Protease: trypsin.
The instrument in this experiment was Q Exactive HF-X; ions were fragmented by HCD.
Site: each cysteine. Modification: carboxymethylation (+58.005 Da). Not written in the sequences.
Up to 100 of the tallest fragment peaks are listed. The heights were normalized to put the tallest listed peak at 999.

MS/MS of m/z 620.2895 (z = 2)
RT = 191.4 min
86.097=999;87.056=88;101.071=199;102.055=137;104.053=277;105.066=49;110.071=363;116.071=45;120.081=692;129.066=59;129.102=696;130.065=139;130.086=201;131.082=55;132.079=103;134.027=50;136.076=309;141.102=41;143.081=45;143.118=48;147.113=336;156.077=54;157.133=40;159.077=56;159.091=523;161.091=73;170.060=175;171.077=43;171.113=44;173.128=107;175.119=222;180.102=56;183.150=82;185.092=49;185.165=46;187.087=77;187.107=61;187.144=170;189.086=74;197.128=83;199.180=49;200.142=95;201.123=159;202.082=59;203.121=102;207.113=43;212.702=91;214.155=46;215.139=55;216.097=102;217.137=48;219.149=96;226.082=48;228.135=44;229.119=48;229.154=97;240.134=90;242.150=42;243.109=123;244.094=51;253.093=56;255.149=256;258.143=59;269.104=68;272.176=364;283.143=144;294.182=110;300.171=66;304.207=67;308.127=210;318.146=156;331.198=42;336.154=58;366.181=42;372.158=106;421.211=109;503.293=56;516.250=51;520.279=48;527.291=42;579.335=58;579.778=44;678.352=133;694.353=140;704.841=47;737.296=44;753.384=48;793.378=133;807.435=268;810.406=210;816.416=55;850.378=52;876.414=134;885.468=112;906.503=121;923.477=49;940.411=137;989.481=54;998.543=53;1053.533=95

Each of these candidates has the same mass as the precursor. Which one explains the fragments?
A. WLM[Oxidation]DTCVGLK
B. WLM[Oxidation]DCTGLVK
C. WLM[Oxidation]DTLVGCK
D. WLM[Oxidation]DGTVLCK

D, which is WLM[Oxidation]DGTVLCK.

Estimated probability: 99%
Ions assigned:
- 86.097: imm(L/I)
- 104.053: imm(M)
- 129.102: y1-H2O
- 130.086: y1-NH3
- 147.113: y1
- 159.091: imm(W)
- 240.134: int. GTV-H2O
- 258.143: int. GTV
- 272.176: a2
- 300.171: b2
- 308.127: y2
- 421.211: y3
- 520.279: y4
- 678.352: y6
- 793.378: y7
- 876.414: y8-CH4SO
- 940.411: y8